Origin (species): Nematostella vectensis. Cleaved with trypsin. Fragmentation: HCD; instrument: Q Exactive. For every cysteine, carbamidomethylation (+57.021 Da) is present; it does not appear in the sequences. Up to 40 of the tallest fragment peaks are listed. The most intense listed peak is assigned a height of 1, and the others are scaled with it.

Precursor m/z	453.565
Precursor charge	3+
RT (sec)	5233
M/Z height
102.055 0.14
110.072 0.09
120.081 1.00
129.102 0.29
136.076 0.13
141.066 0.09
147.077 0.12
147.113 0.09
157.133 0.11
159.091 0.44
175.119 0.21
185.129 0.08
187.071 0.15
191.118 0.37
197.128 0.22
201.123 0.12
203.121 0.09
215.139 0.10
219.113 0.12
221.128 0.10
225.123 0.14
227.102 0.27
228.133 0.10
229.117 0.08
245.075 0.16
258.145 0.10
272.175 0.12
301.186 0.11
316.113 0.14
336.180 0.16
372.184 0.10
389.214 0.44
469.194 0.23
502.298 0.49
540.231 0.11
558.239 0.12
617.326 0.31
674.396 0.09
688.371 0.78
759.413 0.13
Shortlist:
1. ELEDALADLNQK, probability 0.99
Monoisotopic mass: 1357.6725 Da
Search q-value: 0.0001
Protein match: Tropomyosin 3 (Q0ZDL9)
Protein positions: 231-242
Species: Nematostella vectensis
Observed mass: 1357.673 Da
Stretches of unproven order: E1-A5, L6-A7, N10-Q11
Labelled peaks: 147.113 (y1), 389.214 (y3), 502.298 (y4), 617.326 (y5), 558.239 (b5), 129.102 (y1-18), 258.145 (y2-17), 372.184 (y3-17), 225.123 (b2-18), 469.194 (b4-18), 540.231 (b5-18), 102.055 (a1), 215.139 (a2), 316.113 (int. EDA)